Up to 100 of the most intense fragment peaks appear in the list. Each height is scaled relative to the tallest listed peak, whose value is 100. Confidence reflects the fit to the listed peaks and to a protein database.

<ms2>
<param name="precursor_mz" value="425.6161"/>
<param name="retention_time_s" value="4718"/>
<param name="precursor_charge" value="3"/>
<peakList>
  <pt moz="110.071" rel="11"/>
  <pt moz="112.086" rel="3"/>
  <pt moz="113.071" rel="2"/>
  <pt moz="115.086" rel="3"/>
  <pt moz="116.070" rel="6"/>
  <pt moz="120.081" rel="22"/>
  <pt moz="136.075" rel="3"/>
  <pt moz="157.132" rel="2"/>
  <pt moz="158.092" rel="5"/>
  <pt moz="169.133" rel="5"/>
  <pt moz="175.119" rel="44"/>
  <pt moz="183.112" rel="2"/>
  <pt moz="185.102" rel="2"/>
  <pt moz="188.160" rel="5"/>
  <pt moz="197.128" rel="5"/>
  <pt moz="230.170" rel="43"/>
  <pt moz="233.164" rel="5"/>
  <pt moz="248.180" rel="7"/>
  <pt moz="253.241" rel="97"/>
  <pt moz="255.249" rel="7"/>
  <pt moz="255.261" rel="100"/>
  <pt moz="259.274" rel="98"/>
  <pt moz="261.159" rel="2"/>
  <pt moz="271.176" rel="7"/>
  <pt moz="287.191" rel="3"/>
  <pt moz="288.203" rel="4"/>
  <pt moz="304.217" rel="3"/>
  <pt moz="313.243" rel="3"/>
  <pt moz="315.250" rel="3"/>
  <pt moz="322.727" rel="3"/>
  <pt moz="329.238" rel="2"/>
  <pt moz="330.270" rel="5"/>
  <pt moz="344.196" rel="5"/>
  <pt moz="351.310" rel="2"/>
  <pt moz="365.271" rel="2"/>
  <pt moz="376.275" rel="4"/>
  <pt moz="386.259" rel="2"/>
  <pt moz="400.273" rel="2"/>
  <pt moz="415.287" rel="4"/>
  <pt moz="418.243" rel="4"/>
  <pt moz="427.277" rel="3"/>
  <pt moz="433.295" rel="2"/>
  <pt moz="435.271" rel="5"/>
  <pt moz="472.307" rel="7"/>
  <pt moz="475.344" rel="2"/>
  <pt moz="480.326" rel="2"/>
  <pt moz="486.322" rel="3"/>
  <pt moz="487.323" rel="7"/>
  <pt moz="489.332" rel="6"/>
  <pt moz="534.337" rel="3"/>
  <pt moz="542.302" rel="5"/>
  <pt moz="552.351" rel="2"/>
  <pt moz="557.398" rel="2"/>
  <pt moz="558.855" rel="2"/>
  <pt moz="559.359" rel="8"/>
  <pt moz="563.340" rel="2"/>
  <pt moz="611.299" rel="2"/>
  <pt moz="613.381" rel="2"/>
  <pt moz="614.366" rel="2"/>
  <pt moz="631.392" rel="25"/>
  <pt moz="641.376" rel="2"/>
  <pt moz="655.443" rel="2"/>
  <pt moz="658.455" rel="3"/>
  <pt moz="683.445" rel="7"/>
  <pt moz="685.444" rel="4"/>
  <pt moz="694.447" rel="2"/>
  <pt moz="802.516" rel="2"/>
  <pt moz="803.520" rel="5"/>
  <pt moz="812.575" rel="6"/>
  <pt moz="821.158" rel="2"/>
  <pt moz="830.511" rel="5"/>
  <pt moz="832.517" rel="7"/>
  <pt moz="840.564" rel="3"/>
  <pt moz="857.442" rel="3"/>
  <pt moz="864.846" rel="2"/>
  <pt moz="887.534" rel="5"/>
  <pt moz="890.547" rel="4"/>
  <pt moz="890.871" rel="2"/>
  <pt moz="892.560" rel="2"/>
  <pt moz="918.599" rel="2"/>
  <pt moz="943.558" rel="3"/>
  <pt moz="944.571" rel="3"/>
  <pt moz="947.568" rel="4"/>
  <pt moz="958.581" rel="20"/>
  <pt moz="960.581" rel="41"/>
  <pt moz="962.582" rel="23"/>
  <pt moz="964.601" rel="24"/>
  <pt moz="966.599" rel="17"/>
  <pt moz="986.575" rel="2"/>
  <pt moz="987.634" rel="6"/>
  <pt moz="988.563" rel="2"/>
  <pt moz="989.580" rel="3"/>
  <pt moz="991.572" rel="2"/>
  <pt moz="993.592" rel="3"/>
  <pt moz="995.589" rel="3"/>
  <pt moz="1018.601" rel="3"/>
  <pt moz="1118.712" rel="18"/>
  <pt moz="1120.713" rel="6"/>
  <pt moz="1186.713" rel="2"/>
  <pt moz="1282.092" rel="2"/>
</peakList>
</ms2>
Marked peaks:
| m/z | ion |
|---|---|
| 175.12 | y(1) +R |
| 288.20 | y(2) +I |
| 435.27 | y(3) +F |
| 534.34 | y(4) +V |
| 631.39 | y(5) +P |
| 287.19 | b(1) +(tmt)-G |
| 322.73 | b(2)(2+) +K(tmt) |
| 840.56 | b(4) +PV |
| 987.63 | b(5) +F |
| 158.09 | y(1)-17 |
| 271.18 | y(2)-17 |
| 418.24 | y(3)-17 |
| 614.37 | y(5)-17 |
| 486.32 | y(6)-17(2+) |
| 812.58 | a(4) |
| 112.09 | imm(R-17) |
| 120.08 | imm(F) |
| 230.17 | whole tag |
Likeliest peptide: (tmt)-GK(tmt)PVFIR
Confidence: high, 99%
Alternative assignments: none found
PTMs: a TMT 6/10/11-plex tag on the N-terminus and a TMT 6/10/11-plex tag on K2
Formula: C55[13C]8H105N13[15N]2O12
Calculated mass: 1273.8276 Da
Error: -0.9 ppm
Intensity explained: 22%
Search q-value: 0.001
Protein match: Ubiquinol-cytochrome c reductase iron-sulfur subunit (MGAL_10B082079, A0A8B6CGQ6)
Order taken from the database: none

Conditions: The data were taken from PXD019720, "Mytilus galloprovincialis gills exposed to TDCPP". In terms of species, the sample is from Mytilus galloprovincialis. Mediterranean mussels were exposed for 7 and 28 days to seawater (control), an acetone solvent control, or 10 µg/L of the flame retardant TDCPP, and their gill proteomes were compared. Gill protein pools from the six treatments were labelled with TMT 6-plex, with one pool per treatment in each of three multiplexed experiments. Each experiment was split into eight high-pH reversed-phase fractions. Sample conditions: run type: fraction series; material: gills; mixed conditions: control, solvent control (acetone) and TDCPP 10 µg/L at 7 and 28 days; extract: high pH reversed-phase peptide fraction; fraction: fraction 8. Digestion was done with trypsin. The instrument in this experiment was LTQ Orbitrap Elite.